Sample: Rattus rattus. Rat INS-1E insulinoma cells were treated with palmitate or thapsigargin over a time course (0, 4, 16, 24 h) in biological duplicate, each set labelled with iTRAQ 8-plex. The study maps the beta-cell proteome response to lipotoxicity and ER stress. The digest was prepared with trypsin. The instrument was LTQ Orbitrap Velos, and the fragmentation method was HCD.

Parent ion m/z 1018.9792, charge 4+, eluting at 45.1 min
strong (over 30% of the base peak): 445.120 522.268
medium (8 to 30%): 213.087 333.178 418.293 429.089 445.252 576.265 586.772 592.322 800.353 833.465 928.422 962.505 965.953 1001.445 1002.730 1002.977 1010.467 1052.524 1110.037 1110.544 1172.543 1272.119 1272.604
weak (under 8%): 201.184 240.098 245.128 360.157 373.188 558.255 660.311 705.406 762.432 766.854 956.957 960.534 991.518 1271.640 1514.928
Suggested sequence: (itraq8)-SAELGAEGEEQESVVQRDPPEPDFPFQYDPSYR
Estimated confidence: 90%
Modified residues: an iTRAQ 8-plex tag on the N-terminus | Formula: C172[13C]7H262N45[15N]O63 | Bonds covered: 12 of 32 | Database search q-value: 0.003 | Order taken from the database: S1-E3, G8-R17, P19-D23, P25-F26, Y28-D29, P30-R33
Marked peaks:
| m/z | ion |
|---|---|
| 522.268 | y4 |
| 1110.544 | b18++ isotope |
| 1110.037 | b18++ |
| 962.505 | b7 |
| 928.422 | y7 |
| 586.772 | y9++ |
| 592.322 | b3 |
| 800.353 | y6 |
| 1172.543 | y9 |
| 1052.524 | b17++ |
| 833.465 | b6 |
| 705.406 | b4 |
| 660.311 | y10++ |
| 762.432 | b5 |
| 360.157 | internal PDF |
| 373.188 | internal PFQ |